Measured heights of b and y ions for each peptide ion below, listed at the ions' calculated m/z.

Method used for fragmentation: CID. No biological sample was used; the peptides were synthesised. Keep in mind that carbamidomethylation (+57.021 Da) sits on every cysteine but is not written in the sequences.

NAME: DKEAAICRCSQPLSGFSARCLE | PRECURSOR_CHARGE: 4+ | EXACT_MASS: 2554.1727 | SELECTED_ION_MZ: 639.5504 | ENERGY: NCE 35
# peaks
261.14:0.03 [y2]
368.18:0.03 [y6^2+]
368.84:0.01 [b9^3+]
421.18:0.02 [y3]
440.53:0.03 [b11^3+]
441.71:0.03 [y7^2+]
470.22:0.03 [y8^2+]
472.73:0.08 [b8^2+]
510.58:0.07 [b13^3+]
513.74:0.06 [y9^2+]
515.25:0.04 [b5]
539.59:0.11 [b14^3+]
552.75:0.14 [b9^2+]
570.28:0.05 [y10^2+]
577.28:0.09 [y4]
589.95:0.03 [y15^3+]
596.27:0.08 [b10^2+]
607.62:0.11 [b16^3+]
618.81:0.06 [y11^2+]
628.33:0.06 [b6]
648.31:0.08 [y5]
660.30:0.16 [b11^2+]
680.99:0.01 [y17^3+]
682.84:0.02 [y12^2+]
704.66:0.03 [y18^3+]
708.82:0.03 [b12^2+]
712.34:0.14 [b19^3+]
726.35:0.02 [y13^2+]
728.34:0.03 [y19^3+]
735.35:0.13 [y6]
765.36:0.41 [b13^2+]
771.36:0.06 [y20^3+]
788.36:0.02 [b7]
803.38:1.00 [b21^3+]
806.37:0.02 [y14^2+]
808.88:0.10 [b14^2+]
814.06:0.03 [y21^3+]
837.39:0.24 [b15^2+]
882.41:0.03 [y7]
884.42:0.09 [y15^2+]
910.92:0.09 [b16^2+]
939.44:0.03 [y8]
954.44:0.02 [b17^2+]
1026.47:0.06 [y9]

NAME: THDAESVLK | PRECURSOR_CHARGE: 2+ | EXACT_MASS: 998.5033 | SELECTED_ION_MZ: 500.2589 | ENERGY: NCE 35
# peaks
147.11:0.02 [y1]
239.11:0.38 [b2]
260.20:0.04 [y2]
354.14:0.09 [b3]
425.18:0.02 [b4]
446.30:0.10 [y4]
449.74:0.43 [y8^2+]
554.22:0.05 [b5]
575.34:0.03 [y5]
641.25:0.03 [b6]
646.38:0.18 [y6]
740.32:0.15 [b7]
761.40:1.00 [y7]
853.41:0.11 [b8]

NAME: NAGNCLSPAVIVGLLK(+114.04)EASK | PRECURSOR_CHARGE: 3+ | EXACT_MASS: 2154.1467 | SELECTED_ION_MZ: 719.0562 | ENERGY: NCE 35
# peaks
234.14:0.05 [y2]
243.11:0.05 [b3]
305.18:0.02 [y3]
357.15:0.07 [b4]
395.23:0.01 [y6^2+]
434.22:0.09 [y4]
451.77:0.02 [y7^2+]
480.28:0.08 [y8^2+]
517.18:0.05 [b5]
529.81:0.06 [y9^2+]
586.36:0.07 [y10^2+]
630.27:0.04 [b6]
635.89:0.03 [y11^2+]
671.41:0.04 [y12^2+]
676.36:0.24 [y5]
719.94:0.01 [y13^2+]
763.45:0.58 [y14^2+]
789.45:0.13 [y6]
814.35:0.05 [b8]
819.99:0.30 [y15^2+]
861.47:0.06 [b16^2+]
885.39:0.05 [b9]
900.01:0.47 [y16^2+]
902.53:0.06 [y7]
925.99:0.02 [b17^2+]
957.03:0.21 [y17^2+]
959.55:0.22 [y8]
961.51:0.10 [b18^2+]
984.46:0.07 [b10]
985.54:1.00 [y18^2+]
1005.03:0.03 [b19^2+]
1021.06:0.05 [y19^2+]
1058.62:0.07 [y9]
1097.54:0.04 [b11]
1171.70:0.04 [y10]
1196.61:0.03 [b12]
1253.63:0.02 [b13]
1438.86:0.02 [y13]

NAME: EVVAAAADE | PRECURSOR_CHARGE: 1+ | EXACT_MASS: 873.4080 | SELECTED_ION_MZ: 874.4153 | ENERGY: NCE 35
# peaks
399.22:0.03 [b4]
405.16:0.02 [y4]
470.26:0.15 [b5]
476.20:0.08 [y5]
541.30:0.38 [b6]
547.24:0.14 [y6]
612.34:0.61 [b7]
646.30:0.10 [y7]
727.36:1.00 [b8]
745.37:0.01 [y8]

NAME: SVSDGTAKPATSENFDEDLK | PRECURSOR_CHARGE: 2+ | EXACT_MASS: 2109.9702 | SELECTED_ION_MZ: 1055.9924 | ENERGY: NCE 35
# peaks
375.22:0.02 [y3]
504.27:0.07 [y4]
547.24:0.02 [b6]
618.27:0.05 [b7]
619.29:0.04 [y5]
746.37:0.04 [b8]
747.36:0.05 [y13^2+]
766.36:0.05 [y6]
833.40:0.04 [y15^2+]
861.91:0.52 [y16^2+]
880.40:0.06 [y7]
914.46:0.01 [b10]
919.43:0.07 [y17^2+]
926.40:0.03 [b18^2+]
962.94:0.08 [y18^2+]
982.94:0.02 [b19^2+]
1009.45:0.04 [y8]
1012.48:0.05 [y19^2+]
1015.51:0.05 [b11]
1096.48:0.05 [y9]
1197.53:0.08 [y10]
1231.58:0.04 [b13]
1268.56:0.03 [y11]
1345.62:0.02 [b14]
1365.62:1.00 [y12]
1492.69:0.04 [b15]
1493.71:0.06 [y13]
1564.75:0.03 [y14]
1607.72:0.09 [b16]
1736.76:0.02 [b17]
1851.79:0.10 [b18]

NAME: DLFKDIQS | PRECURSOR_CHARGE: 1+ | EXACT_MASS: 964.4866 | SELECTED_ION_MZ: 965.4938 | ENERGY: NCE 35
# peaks
376.19:0.11 [b3]
462.22:0.01 [y4]
504.28:0.21 [b4]
590.31:0.18 [y5]
619.31:0.52 [b5]
732.39:1.00 [b6]
737.38:0.22 [y6]
850.47:0.12 [y7]
860.45:0.63 [b7]

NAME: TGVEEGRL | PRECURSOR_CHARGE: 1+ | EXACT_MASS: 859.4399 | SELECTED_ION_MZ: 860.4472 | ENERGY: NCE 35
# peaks
258.14:0.02 [b3]
288.20:0.03 [y2]
345.22:0.41 [y3]
387.19:0.04 [b4]
474.27:0.77 [y4]
516.23:0.06 [b5]
573.25:0.06 [b6]
603.31:0.05 [y5]
702.38:0.11 [y6]
729.35:1.00 [b7]
759.40:0.10 [y7]